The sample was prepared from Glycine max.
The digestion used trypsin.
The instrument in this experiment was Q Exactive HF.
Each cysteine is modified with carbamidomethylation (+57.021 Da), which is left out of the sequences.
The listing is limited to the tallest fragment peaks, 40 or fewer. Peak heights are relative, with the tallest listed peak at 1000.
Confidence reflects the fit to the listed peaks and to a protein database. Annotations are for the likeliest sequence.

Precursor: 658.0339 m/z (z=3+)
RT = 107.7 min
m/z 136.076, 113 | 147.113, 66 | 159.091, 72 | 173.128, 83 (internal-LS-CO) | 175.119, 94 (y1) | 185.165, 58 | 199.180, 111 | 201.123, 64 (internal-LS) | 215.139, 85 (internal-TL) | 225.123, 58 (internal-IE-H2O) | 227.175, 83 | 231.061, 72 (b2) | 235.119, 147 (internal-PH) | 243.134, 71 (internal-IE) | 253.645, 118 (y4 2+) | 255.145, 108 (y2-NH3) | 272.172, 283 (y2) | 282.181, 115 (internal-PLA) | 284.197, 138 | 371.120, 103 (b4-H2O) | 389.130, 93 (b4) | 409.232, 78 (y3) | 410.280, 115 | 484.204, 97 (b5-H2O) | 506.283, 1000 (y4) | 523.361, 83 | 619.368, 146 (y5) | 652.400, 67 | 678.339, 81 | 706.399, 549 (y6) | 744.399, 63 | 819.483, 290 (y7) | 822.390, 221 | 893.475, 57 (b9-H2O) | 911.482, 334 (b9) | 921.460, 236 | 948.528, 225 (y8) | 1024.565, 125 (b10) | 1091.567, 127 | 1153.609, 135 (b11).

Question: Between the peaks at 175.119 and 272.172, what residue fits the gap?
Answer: The gap amounts to 97.053; the matching residue is proline (P) at residue mass 97.053.

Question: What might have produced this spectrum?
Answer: DDGTLKPLAIELSLPHPR
Reliability: very high
Lower-ranked matches: none

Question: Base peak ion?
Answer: m/z 506.283 represents y4, namely the last 4 residues (PHPR), charge 1+.

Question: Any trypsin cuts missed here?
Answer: Missed cleavages: none.

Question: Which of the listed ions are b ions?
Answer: b2, b4, b9, b10 and b11.

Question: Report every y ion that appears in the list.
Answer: y1, y2, y3, y4, y5, y6, y7 and y8.